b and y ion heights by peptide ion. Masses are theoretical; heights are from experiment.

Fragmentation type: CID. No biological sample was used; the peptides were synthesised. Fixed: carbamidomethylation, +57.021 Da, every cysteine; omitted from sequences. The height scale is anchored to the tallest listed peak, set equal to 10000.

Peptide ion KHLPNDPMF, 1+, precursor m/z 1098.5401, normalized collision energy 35
379.245;635 <b3>|394.180;788 <y3>|
476.298;148 <b4>|509.206;421 <y4>|
590.341;172 <b5>|623.249;59 <y5>|
705.368;10000 <b6>|720.302;6606 <y6>|
802.421;56 <b7>|833.386;4775 <y7>|
933.461;1471 <b8>|970.445;4536 <y8>

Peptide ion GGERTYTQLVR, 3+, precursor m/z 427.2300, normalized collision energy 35
115.050;6 <b2>|175.119;1187 <y1>|
194.139;289 <y3++>|244.093;536 <b3>|
251.124;205 <b5++>|258.169;1284 <y4++>|
274.187;4636 <y2>|308.692;3643 <y5++>|
332.656;3118 <b6++>|383.180;5996 <b7++>|
387.271;10000 <y3>|390.224;658 <y6++>|
400.194;1008 <b4>|440.748;195 <y7++>|
447.209;5210 <b8++>|501.242;1188 <b5>|
503.751;2179 <b9++>|515.330;7334 <y4>|
518.799;1844 <y8++>|553.285;565 <b10++>|
583.320;2546 <y9++>|616.378;3113 <y5>|
664.305;2957 <b6>|765.353;1072 <b7>|
779.441;113 <y6>|880.489;10 <y7>|
893.411;571 <b8>|1006.495;19 <b9>

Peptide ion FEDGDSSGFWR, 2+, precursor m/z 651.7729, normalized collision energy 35
277.118;3074 <b2>|326.664;21 <y5++>|
361.198;1621 <y2>|370.180;7 <y6++>|
392.145;1160 <b3>|449.167;208 <b4>|
456.204;24 <y8++>|508.267;618 <y3>|
513.717;228 <y9++>|564.194;1802 <b5>|
565.288;2693 <y4>|578.239;356 <y10++>|
652.320;29 <y5>|738.258;468 <b7>|
739.352;3848 <y6>|795.279;211 <b8>|
854.379;1061 <y7>|911.401;2437 <y8>|
942.348;604 <b9>|1026.427;10000 <y9>|
1128.427;402 <b10>|1155.470;358 <y10>

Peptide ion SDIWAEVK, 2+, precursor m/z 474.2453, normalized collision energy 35
147.113;260 <y1>|203.066;2073 <b2>|
246.181;872 <y2>|316.150;2649 <b3>|
373.216;3650 <y6++>|375.224;950 <y3>|
430.729;55 <y7++>|446.261;3455 <y4>|
502.230;1431 <b4>|573.267;792 <b5>|
632.340;10000 <y5>|702.309;905 <b6>|
745.424;6738 <y6>|801.378;999 <b7>|
860.451;166 <y7>

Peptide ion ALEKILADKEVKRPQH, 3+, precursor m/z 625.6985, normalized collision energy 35
185.128;277 <b2>|191.098;15 <y3++>|
269.148;62 <y4++>|278.179;7 <b5++>|
284.135;37 <y2>|314.171;446 <b3>|
333.196;125 <y5++>|370.239;94 <b7++>|
381.188;870 <y3>|382.730;1499 <y6++>|
442.266;1418 <b4>|447.251;732 <y7++>|
491.800;183 <b9++>|511.299;10000 <y8++>|
537.289;2578 <y4>|555.350;1980 <b5>|
556.322;1505 <b10++>|568.812;1124 <y9++>|
604.331;2625 <y10++>|605.856;1343 <b11++>|
660.873;4250 <y11++>|665.384;2115 <y5>|
668.434;1140 <b6>|669.903;884 <b12++>|
717.415;8926 <y12++>|739.471;1106 <b7>|
747.954;699 <b13++>|764.453;2603 <y6>|
781.462;5957 <y13++>|796.480;214 <b14++>|
845.984;7124 <y14++>|854.498;3325 <b8>|
860.509;5332 <b15++>|893.495;1296 <y7>|
902.526;141 <y15++>|982.593;513 <b9>|
1021.590;327 <y8>|1111.636;307 <b10>|
1136.617;126 <y9>|1207.654;47 <y10>|
1210.704;220 <b11>|1320.738;19 <y11>|
1338.799;40 <b12>|1433.822;7 <y12>|
1494.900;9 <b13>

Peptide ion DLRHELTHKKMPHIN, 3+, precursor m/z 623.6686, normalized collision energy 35
192.106;3 <y3++>|193.113;6 <b3++>|
229.118;55 <b2>|246.145;166 <y2>|
306.152;4 <y5++>|326.164;69 <b5++>|
370.200;34 <y6++>|382.706;69 <b6++>|
383.204;153 <y3>|385.219;98 <b3>|
433.230;48 <b7++>|434.247;100 <y7++>|
480.257;441 <y4>|501.759;10000 <b8++>|
522.278;211 <b4>|553.300;249 <y9++>|
565.807;2124 <b9++>|609.842;740 <y10++>|
611.297;429 <y5>|629.854;33 <b10++>|
651.321;442 <b5>|674.364;79 <y11++>|
695.375;335 <b11++>|739.392;792 <y6>|
742.893;189 <y12++>|764.405;348 <b6>|
812.430;1847 <b13++>|865.453;319 <b7>|
867.487;337 <y7>|868.972;306 <b14++>|
877.486;33 <y14++>|1002.512;1326 <b8>|
1004.546;113 <y8>|1105.594;15 <y9>|
1130.607;27 <b9>|1218.678;5 <y10>|
1258.702;3 <b10>|1389.742;5 <b11>

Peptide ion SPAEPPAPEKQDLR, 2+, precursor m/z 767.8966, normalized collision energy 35
256.129;311 <b3>|288.203;3286 <y2>|
385.172;1293 <b4>|403.230;223 <y3>|
443.243;41 <y7++>|478.762;128 <y8++>|
482.225;144 <b5>|502.756;21 <b10++>|
527.288;205 <y9++>|531.289;115 <y4>|
566.785;94 <b11++>|575.814;10000 <y10++>|
579.277;96 <b6>|624.299;27 <b12++>|
640.336;652 <y11++>|650.314;467 <b7>|
659.383;336 <y5>|675.854;1039 <y12++>|
680.841;202 <b13++>|724.381;436 <y13++>|
747.367;200 <b8>|788.426;28 <y6>|
876.410;169 <b9>|885.479;1189 <y7>|
956.516;240 <y8>|1004.505;50 <b10>|
1053.569;930 <y9>|1132.563;90 <b11>|
1150.621;4395 <y10>|1247.590;2805 <b12>|
1279.664;157 <y11>|1350.701;64 <y12>|
1360.674;253 <b13>